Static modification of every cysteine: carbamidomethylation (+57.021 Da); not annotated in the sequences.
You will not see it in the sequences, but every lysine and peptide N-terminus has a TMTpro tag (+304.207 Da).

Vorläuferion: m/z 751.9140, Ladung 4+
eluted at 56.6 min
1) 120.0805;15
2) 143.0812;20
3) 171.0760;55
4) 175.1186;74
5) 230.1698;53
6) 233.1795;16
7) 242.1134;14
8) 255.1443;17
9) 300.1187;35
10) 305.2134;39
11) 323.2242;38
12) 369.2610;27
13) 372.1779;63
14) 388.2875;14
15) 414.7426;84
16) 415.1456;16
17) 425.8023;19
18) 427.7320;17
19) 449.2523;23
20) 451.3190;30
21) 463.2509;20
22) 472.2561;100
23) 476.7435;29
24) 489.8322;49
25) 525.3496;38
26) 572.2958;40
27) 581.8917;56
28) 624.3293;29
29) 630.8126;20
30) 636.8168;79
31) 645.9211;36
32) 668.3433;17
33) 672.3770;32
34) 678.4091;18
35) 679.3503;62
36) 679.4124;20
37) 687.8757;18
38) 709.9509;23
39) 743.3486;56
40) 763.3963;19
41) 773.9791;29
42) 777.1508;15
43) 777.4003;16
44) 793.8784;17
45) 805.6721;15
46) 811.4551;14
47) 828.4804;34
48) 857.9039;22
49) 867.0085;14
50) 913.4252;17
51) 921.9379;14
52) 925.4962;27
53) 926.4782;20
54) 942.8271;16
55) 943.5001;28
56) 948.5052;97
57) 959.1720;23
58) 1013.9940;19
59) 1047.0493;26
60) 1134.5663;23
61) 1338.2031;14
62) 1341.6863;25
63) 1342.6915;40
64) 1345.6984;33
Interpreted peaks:
- 175.1186: y1+
- 305.2134: whole tag
- 369.2610: b1++
- 414.7426: y7++
- 425.8023: b2++
- 463.2509: y8-H2O++
- 472.2561: y8++
- 489.8322: b3++
- 525.3496: b4++
- 572.2958: y10++
- 581.8917: b5++
- 636.8168: y11++
- 645.9211: b6++
- 672.3770: y6+
- 709.9509: b7++
- 773.9791: b8++
- 793.8784: y14++
- 811.4551: y7-NH3+
- 828.4804: y7+
- 857.9039: y15++
- 867.0085: b10++
- 913.4252: y16-NH3++
- 921.9379: y16++
- 925.4962: y8-H2O+
- 926.4782: y8-NH3+
- 943.5001: y8+
- 1013.9940: y18++
- 1134.5663: y20++
ID: KIQALQQQADEAEDRAQGLQR (99%)
Mods: only the fixed ones | Elemental formula: C114[13C]14H216N36[15N]4O42 | Monoisotopic mass: 3003.6347 Da | Explained intensity: 49% | Backbone bonds with an ion: 14 of 20 | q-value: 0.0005 | Protein: Tropomyosin alpha-4 chain (TPM4, P67936) | Organism: Homo sapiens | Residues whose order the peaks leave open: A9-D10, A12-E13, A16-Q20

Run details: The biological material was derived from Homo sapiens. Digestion enzyme: trypsin. Instrument and fragmentation method: Orbitrap Exploris 480, HCD.